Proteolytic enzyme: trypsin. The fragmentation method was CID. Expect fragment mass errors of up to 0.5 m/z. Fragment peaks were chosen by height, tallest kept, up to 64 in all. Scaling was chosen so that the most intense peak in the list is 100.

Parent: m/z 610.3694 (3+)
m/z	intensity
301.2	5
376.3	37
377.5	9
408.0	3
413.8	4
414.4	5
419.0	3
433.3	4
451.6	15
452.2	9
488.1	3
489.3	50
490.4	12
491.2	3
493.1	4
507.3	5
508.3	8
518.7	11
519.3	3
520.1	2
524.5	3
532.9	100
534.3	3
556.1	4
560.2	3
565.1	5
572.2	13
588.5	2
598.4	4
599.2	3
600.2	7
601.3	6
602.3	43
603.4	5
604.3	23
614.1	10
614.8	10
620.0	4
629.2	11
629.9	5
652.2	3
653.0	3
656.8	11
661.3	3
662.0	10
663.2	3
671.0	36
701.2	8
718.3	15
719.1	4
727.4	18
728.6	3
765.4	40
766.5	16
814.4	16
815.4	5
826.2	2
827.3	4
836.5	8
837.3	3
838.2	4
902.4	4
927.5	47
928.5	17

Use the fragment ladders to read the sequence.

Neutral mass 1828.086 Da (precursor m/z 610.3694, 3+).

y series, read from the C-terminus, beginning at water plus a proton (19.018):
y1 376.3: +357.3 = K(+229.16)
y2 489.3: +113.0 = L/I
y3 602.3: +113.0 = L/I
y4 765.4: +163.1 = Y
y5 902.4: +137.0 = H
From the last y ion up to MH+: 926.7 = an unread stretch

b-ion series, N-terminus onward, starting at 1.007 (a proton):
b 572.2: +571.2 = a gap that may be R + W, after taking off the terminal +229.16 (this step gives no order)
b 701.2: +129.0 = E
b 814.4: +113.2 = L/I
b 927.5: +113.1 = L/I

Together the steps give (571.2 Da)ELLHYLLK[+229.1629], with each open stretch written as its mass. Each L may be isoleucine.

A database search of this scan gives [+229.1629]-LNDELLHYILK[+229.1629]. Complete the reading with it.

The gap of 571.2 is [+229.1629]-LND, calculated 571.317.
Whole peptide: calculated 1828.086 Da, measured 1828.086.

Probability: 99%
Fragment assignments: 376.3 (y1) | 489.3 (y2) | 602.3 (y3) | 765.4 (y4) | 902.4 (y5) | 508.3 (y6²⁺) | 629.2 (y8²⁺) | 572.2 (b3) | 701.2 (b4) | 814.4 (b5) | 927.5 (b6) | 532.9 (b7²⁺) | 614.1 (b8²⁺) | 671.0 (b9²⁺) | 727.4 (b10²⁺) | 662.0 (b9-H2O²⁺) | 718.3 (b10-H2O²⁺) | 452.2 (y5²⁺ or y9-H2O³⁺) | 604.3 (prec-H2O³⁺) | 377.5 (y1 isotope) | 490.4 (y2 isotope) | 603.4 (y3 isotope) | 766.5 (y4 isotope) | 815.4 (b5 isotope) | 928.5 (b6 isotope)